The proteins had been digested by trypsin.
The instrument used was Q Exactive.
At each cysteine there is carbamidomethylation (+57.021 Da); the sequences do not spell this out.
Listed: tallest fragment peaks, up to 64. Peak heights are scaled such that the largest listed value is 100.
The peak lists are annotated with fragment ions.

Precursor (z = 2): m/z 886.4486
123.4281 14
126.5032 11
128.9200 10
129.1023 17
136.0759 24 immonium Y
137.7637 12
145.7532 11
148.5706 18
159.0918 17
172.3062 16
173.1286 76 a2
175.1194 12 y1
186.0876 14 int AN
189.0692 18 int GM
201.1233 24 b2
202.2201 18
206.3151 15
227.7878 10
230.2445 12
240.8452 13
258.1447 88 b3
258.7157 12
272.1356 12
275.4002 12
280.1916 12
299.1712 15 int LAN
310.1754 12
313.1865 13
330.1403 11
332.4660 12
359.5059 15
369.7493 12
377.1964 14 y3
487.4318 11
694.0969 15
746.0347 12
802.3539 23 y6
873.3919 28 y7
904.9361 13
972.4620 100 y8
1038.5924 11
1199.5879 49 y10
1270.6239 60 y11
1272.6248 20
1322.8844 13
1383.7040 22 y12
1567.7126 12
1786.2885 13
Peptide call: TVGMLANIVAFYDMAR, probability 99%
PTMs: none | Calculated monoisotopic mass: 1770.8797 Da | Share of listed intensity explained: 56% | Backbone bonds with an ion: 10 of 15 | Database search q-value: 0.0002 | Precursor neutral mass: 1770.883 Da